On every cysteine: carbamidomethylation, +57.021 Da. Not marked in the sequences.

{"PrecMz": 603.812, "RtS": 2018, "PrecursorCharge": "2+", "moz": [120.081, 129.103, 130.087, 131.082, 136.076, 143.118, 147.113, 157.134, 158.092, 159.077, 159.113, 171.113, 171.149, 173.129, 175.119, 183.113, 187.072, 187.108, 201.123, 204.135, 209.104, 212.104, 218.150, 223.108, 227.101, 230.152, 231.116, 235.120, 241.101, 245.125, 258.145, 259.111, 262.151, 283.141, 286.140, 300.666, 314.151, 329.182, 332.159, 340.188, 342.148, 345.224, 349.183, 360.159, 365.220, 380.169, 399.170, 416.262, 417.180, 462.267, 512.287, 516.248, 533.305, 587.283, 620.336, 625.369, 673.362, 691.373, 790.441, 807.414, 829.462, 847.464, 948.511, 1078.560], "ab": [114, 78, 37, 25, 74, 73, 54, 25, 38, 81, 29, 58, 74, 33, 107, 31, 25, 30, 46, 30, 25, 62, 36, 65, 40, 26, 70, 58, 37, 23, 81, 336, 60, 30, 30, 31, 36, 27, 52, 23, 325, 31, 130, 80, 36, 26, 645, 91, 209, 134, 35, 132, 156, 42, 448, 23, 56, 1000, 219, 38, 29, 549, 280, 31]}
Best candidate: [+27.9949]-MVTGVASALSSR - 90%
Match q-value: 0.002; Stretches of unproven order: M1-V2
Assigned peaks: 131.082 int TG-CO | 143.118 int VA-CO | 158.092 y1-NH3 | 159.077 int TG | 171.113 int VA | 173.129 int VT-CO | 175.119 y1 | 183.113 int VT-H2O | 201.123 int VT | 231.116 a2 | 241.101 b2-H2O | 245.125 y2-NH3 | 258.145 int VTG | 259.111 b2 | 262.151 y2 | 329.182 int TGVA | 342.148 b3-H2O | 349.183 y3 | 360.159 b3 | 399.170 b4-H2O | 417.180 b4 | 462.267 y4 | 516.248 b5 | 533.305 y5 | 587.283 b6 | 620.336 y6 | 673.362 y7-H2O | 691.373 y7 | 790.441 y8 | 847.464 y9 | 948.511 y10

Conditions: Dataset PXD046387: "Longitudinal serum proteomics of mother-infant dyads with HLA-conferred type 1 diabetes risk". This sample is of Homo sapiens origin. Recorded for this sample: material: cord blood serum; clinical group: HLA-conferred type 1 diabetes risk; time: birth. The protease used was trypsin. The instrument in this experiment was Q Exactive HF; ions were fragmented by HCD.